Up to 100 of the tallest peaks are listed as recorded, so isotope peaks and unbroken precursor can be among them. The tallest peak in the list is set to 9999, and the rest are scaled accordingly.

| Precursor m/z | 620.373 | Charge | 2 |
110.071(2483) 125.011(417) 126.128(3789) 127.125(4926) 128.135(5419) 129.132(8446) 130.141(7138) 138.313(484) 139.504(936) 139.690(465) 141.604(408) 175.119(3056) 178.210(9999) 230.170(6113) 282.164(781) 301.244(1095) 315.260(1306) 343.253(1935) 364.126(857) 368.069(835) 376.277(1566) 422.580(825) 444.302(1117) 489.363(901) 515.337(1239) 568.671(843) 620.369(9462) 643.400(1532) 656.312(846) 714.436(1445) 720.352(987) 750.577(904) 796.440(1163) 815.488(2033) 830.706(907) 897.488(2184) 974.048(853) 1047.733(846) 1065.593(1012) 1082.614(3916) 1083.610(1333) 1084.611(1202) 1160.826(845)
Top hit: [TMT6plex]-LTAQATHLR (firm)
PTMs: a TMT 6/10/11-plex tag on the N-terminus
Formula: C51[13C]4H95N16[15N]O15
Explained intensity: 66%
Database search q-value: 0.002
Protein match: Ryanodine receptor 1 (Ryr1, E9PZQ0)
Termini: one end was not made by the enzyme
Peak assignments: 110.071 is imm(H), 126.128 is reporter ion, 127.125 is reporter ion, 128.135 is reporter ion, 129.132 is reporter ion, 130.141 is reporter ion, 175.119 is y1, 230.170 is cleaved tag, 315.260 is a1, 343.253 is b1, 444.302 is b2, 515.337 is b3, 620.369 is p²⁺, 643.400 is b4, 714.436 is b5, 796.440 is y7, 815.488 is b6, 897.488 is y8

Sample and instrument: Sample organism: Mus musculus. The sample: run type: fraction series; material: soleus muscle. Enzyme used for proteolysis: trypsin. Mass spectrometer: LTQ Orbitrap Elite. Fragmentation method: HCD.